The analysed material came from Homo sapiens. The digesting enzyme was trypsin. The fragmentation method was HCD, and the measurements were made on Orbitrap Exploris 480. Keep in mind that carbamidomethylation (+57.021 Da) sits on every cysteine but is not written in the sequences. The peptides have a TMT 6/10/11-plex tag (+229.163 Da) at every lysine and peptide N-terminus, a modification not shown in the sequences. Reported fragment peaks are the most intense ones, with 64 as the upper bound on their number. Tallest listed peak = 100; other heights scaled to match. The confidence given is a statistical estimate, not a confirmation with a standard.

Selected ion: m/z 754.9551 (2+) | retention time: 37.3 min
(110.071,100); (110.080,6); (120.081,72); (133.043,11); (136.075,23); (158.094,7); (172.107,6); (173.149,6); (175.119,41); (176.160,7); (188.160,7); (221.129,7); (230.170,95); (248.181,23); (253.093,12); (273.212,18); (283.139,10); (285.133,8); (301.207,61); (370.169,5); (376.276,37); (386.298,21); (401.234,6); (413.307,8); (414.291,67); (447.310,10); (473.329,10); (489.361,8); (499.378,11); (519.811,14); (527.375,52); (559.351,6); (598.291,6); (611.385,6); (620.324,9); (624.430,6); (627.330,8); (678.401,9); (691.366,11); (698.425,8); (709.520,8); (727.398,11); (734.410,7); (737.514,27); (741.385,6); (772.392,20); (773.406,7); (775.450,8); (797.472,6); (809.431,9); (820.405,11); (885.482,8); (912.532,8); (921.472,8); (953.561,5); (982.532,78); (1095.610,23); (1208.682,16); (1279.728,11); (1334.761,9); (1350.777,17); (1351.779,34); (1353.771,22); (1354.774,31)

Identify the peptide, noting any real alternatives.
AILPLPGQSVER
Certainty: 0.99
Competing matches: n/a

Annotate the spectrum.
175.119 is y1 | 772.392 is y7 | 885.482 is y8 | 982.532 is y9 | 1095.610 is y10 | 1208.682 is y11 | 301.207 is b1 | 414.291 is b2 | 527.375 is b3 | 624.430 is b4 | 737.514 is b5 | 158.094 is y1-NH3 | 273.212 is a1 | 386.298 is a2 | 499.378 is a3 | 709.520 is a5 | 283.139 is PGQ internal | 370.169 is PGQS internal | 230.170 is whole tag

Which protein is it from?
Inter-alpha-trypsin inhibitor heavy chain H4 (ITIH4, Q14624), residues 734 to 745.

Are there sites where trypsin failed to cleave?
Zero missed sites.

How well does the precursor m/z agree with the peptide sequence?
The theoretical m/z is 754.9535, which gives an error of +2.1 ppm.

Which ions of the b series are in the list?
b1, b2, b3, b4 and b5.